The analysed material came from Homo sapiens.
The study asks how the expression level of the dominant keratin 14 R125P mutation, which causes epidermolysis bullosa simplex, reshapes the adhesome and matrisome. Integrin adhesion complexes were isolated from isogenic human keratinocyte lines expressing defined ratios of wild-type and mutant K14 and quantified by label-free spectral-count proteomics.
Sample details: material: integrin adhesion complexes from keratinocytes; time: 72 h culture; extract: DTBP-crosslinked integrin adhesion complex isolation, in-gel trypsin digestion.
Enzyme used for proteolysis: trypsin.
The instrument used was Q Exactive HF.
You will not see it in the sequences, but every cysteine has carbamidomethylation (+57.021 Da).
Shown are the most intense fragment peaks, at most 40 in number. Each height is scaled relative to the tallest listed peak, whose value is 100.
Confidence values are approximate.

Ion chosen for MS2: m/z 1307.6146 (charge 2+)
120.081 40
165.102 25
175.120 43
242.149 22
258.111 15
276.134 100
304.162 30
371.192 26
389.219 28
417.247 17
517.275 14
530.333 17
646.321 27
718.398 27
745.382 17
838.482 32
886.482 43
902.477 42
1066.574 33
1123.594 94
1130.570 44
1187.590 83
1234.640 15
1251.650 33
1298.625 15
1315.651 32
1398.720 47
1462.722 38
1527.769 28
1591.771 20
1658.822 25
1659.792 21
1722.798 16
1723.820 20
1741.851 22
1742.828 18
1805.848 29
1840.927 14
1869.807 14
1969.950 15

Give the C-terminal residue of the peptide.
Arginine, symbol R.

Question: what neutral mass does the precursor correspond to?
2613.215 Da, obtained as 2 × (m/z − 1.00728).

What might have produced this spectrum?
1. FQLQEVM(+15.99)MEFQGPM(+15.99)PAGMLIER, probability 0.85
2. FQLQEVM(+15.99)MEFQGPMPAGM(+15.99)LIER, probability 0.05

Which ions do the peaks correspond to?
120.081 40 F immonium
165.102 25 unassigned
175.120 43 y1
242.149 22 int QL
258.111 15 int QE
276.134 100 b2
304.162 30 y2
371.192 26 int LQE
389.219 28 b3
417.247 17 y3
517.275 14 b4
530.333 17 y4
646.321 27 b5
718.398 27 y6
745.382 17 b6
838.482 32 unassigned
886.482 43 y8
902.477 42 unassigned
1066.574 33 y10-CH4SO
1123.594 94 y11-CH4SO
1130.570 44 y10
1187.590 83 y11
1234.640 15 unassigned
1251.650 33 y12-CH4SO
1298.625 15 parent-H2O²⁺
1315.651 32 y12
1398.720 47 y13-CH4SO
1462.722 38 y13
1527.769 28 y14-CH4SO
1591.771 20 y14
1658.822 25 unassigned
1659.792 21 unassigned
1722.798 16 y15
1723.820 20 unassigned
1741.851 22 unassigned
1742.828 18 unassigned
1805.848 29 y16-CH4SO
1840.927 14 unassigned
1869.807 14 unassigned
1969.950 15 unassigned